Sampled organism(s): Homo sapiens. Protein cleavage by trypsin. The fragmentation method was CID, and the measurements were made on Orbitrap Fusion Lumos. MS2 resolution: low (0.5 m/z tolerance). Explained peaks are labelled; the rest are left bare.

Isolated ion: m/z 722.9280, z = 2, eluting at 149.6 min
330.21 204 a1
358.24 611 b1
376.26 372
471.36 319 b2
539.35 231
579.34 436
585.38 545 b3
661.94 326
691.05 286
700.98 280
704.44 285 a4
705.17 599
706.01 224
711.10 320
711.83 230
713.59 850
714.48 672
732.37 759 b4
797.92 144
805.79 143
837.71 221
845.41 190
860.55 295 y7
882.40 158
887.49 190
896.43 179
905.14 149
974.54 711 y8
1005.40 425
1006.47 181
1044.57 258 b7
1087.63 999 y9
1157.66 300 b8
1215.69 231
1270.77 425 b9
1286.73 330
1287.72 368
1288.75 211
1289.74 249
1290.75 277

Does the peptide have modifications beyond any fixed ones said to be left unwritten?
Yes, the following: a TMT 6/10/11-plex tag on the N-terminus.

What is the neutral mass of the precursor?
1443.841 Da, obtained as 2 × (m/z − 1.00728).

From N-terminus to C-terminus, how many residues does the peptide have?
10 amino acid residues.

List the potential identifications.
#1 [TMT6plex]-QINFPTNLIR 0.99

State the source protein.
F-box/LRR-repeat protein 4 (FBXL4, Q9UKA2), residues 197 to 206.

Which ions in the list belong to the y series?
y7, y8 and y9.